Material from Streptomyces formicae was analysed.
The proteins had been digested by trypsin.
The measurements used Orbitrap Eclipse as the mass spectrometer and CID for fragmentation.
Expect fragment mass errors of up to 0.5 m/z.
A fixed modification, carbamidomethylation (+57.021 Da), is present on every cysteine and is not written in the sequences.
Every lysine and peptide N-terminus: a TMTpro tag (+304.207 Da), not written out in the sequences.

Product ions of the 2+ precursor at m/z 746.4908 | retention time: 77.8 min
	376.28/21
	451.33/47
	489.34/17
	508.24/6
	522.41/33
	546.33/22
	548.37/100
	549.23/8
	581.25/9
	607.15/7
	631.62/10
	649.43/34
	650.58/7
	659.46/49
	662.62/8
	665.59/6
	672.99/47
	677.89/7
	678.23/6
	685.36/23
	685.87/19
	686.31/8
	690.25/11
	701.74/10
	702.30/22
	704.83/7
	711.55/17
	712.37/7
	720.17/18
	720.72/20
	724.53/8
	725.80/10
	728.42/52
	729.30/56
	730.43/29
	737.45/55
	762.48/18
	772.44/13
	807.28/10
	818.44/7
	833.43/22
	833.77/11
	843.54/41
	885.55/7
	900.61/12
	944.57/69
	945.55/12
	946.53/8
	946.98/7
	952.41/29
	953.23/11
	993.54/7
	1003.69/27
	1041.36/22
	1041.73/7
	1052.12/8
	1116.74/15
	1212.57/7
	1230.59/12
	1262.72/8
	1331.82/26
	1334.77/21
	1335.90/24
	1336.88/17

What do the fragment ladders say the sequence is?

The precursor, m/z 746.4908 with charge state 2+, has neutral mass 1490.967 Da.

y ladder (C-terminus first), start = water + proton (19.018):
y1 451.33: +432.31 = K(+304.21)
y2 548.37: +97.04 = P
y3 649.43: +101.06 = T
y4 762.48: +113.05 = L/I
y5 833.43: +70.95 = A
y7 1003.69: +170.26 = a gap, perhaps A + V, or G + L/I
y8 1116.74: +113.05 = L/I
Delta (MH+ - last y): 375.23 = A with the terminal +304.21

b ladder as read from the N-terminus, with a proton (1.007) as the base:
b1 376.28: +375.27 = A with the terminal +304.21
b2 489.34: +113.06 = L/I
b3 546.33: +56.99 = G
b4 659.46: +113.13 = L/I
b6 843.54: +184.08 = a gap, perhaps A + L/I, or P + S
b7 944.57: +101.03 = T
b8 1041.73: +97.16 = P
Difference between MH+ less water and the last b ion: 432.23 = K(+304.21)

The matched peptide reads ALGIALTPK and has a calculated mass of 1490.968 Da. Telling L from I takes more than these masses.

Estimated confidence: very strong
Peak annotations: 376.28 [b1+], 451.33 [y1+], 489.34 [b2+], 546.33 [b3+], 548.37 [y2+], 549.23 [y2+ iso1], 649.43 [y3+], 650.58 [y3+ iso1], 659.46 [b4+], 737.45 [parent-H2O++], 762.48 [y4+], 833.43 [y5+], 843.54 [b6+], 944.57 [b7+], 945.55 [b7+ iso1], 1003.69 [y7+], 1041.73 [b8+], 1116.74 [y8+]